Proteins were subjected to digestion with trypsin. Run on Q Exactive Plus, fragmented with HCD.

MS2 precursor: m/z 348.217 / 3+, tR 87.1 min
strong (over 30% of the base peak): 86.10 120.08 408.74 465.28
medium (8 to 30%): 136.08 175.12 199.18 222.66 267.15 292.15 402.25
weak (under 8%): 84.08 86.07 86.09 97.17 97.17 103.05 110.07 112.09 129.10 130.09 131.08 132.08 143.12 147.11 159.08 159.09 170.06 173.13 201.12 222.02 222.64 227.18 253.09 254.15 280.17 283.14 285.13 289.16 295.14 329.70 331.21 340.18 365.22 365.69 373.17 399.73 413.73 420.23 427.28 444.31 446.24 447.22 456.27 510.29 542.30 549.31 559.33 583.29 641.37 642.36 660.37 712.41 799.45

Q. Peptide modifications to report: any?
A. No reportable modification.

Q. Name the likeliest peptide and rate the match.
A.
* ILSAVDLRR	confident, 99%

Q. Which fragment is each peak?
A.
m/z 86.10: immonium L/I
m/z 112.09: immonium R-NH3
m/z 131.08: internal-SA-CO
m/z 159.08: internal-SA
m/z 173.13: internal-LS-CO
m/z 175.12: y1
m/z 199.18: a2
m/z 201.12: internal-LS
m/z 222.66: y3++
m/z 227.18: b2
m/z 280.17: y4++
m/z 329.70: y5++
m/z 365.22: y6++
m/z 373.17: internal-SAVD
m/z 399.73: y7-H2O++
m/z 408.74: y7++
m/z 427.28: y3-NH3
m/z 444.31: y3
m/z 456.27: y8-H2O++
m/z 465.28: y8++
m/z 542.30: y4-NH3
m/z 559.33: y4
m/z 641.37: y5-NH3
m/z 799.45: y7-NH3

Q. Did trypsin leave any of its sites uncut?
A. The count is 1, after R8.